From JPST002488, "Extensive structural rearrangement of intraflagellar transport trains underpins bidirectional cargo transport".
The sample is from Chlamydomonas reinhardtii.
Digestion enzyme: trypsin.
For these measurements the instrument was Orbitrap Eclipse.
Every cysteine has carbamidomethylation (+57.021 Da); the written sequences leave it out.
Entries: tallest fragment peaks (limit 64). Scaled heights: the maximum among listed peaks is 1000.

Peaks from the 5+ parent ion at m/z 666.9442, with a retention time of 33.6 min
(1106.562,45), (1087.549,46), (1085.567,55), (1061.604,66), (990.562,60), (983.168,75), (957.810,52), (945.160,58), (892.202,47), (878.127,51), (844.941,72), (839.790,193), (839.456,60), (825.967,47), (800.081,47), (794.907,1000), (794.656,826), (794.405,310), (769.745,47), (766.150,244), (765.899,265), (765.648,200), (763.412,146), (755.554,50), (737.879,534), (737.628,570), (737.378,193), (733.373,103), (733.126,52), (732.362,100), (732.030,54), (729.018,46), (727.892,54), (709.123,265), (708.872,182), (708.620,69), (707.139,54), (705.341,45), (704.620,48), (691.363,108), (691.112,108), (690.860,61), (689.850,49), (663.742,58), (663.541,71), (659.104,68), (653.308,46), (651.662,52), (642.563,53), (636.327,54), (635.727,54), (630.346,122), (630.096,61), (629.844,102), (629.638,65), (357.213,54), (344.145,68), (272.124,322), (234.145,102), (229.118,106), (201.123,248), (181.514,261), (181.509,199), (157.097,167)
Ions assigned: 157.097 [b2+], 234.145 [y2+], 272.124 [b3+], 635.727 [y31^5], 663.541 [prec-NH3^5], 663.742 [prec-NH3^5 13C], 727.892 [y15++], 763.412 [y16++], 839.456 [y25+++], 844.941 [y17++], 990.562 [y9+], 1061.604 [y10+]
Likeliest peptide: GVDLDAEDPLGRGPLHYAAAGGHAACVSLLLSK [90%]
Formula: C145H232N42O46S | Calculated mass: 3329.6827 Da | Precursor error: +0.6 ppm | Matched intensity: 14% | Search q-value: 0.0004 | Neutral mass: 3329.685 Da